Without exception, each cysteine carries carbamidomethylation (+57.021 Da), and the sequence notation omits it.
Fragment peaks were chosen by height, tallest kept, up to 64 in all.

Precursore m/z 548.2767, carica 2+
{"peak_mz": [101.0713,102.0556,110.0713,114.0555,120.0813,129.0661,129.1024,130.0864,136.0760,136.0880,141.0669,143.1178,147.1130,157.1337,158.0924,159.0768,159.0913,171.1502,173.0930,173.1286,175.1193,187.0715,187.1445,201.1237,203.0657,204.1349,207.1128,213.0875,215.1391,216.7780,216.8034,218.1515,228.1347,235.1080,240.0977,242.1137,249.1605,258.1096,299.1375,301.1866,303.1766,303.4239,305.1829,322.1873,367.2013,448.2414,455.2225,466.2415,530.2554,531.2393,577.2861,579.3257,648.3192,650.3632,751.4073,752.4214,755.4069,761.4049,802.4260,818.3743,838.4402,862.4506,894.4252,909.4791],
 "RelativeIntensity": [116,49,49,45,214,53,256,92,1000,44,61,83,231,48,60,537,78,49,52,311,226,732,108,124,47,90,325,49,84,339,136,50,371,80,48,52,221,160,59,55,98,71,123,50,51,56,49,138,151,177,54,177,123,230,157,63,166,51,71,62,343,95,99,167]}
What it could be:
  DAASTAIYGAR: 0.50
  DASATAIYGAR: 0.25
Two adjacent residues could be the other way round.
Explained peaks for the first candidate: 101.0713 int GA-CO, 129.0661 int GA, 136.0760 imm Y, 158.0924 y1-NH3, 159.0768 a2, 173.0930 int TA, 175.1193 y1, 187.0715 b2, 240.0977 b3-H2O, 258.1096 b3, 303.1766 y3, 367.2013 y7-H2O²⁺, 466.2415 y4, 579.3257 y5, 650.3632 y6, 751.4073 y7, 838.4402 y8, 909.4791 y9

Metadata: Digestion was done with trypsin. MS2 fragmentation method: HCD.